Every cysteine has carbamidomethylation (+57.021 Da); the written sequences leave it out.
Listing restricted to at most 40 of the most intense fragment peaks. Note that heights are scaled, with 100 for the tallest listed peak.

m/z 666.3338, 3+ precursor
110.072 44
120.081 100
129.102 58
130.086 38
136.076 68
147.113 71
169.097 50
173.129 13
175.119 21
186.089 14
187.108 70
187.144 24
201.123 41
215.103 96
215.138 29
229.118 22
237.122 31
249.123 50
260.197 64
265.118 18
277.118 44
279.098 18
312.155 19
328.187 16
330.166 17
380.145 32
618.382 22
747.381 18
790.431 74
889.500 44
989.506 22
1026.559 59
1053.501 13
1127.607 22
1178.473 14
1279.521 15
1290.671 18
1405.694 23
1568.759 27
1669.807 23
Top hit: VDLTYDYTHVGDSASILK, confident, 99%
Modifications: none
Elemental formula: C89H137N21O31
Calculated monoisotopic mass: 1995.9789 Da
Mass error: +0.3 ppm
Share of listed intensity explained: 75%
Marked peaks: 147.113: y1 +K, 260.197: y2 +L, 187.144: y3 2+ +I, 618.382: y6 +SAS, 790.431: y8 +GD, 889.500: y9 +V, 1026.559: y10 +H, 1127.607: y11 +T, 1290.671: y12 +Y, 1405.694: y13 +D, 1568.759: y14 +Y, 1669.807: y15 +T, 215.103: b2 +VD, 328.187: b3 +L, 129.102: y1-H2O, 130.086: y1-NH3, 187.108: a2, 173.129: int. SI-CO, 201.123: int. SI, 215.138: int. LT, 229.118: int. DL, 237.122: int. TY-CO, 265.118: int. TY, 279.098: int. YD, 312.155: int. DLT-H2O, 330.166: int. DLT, 380.145: int. TYD, 110.072: imm(H), 136.076: imm(Y)

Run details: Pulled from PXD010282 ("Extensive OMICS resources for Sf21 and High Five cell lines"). The study covers Spodoptera frugiperda and Trichoplusia ni. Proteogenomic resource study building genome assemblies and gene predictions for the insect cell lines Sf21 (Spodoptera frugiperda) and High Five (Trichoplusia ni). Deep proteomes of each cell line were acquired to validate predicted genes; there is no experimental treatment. Cleaved with trypsin. Note that fragments of known charge are reported as if singly charged.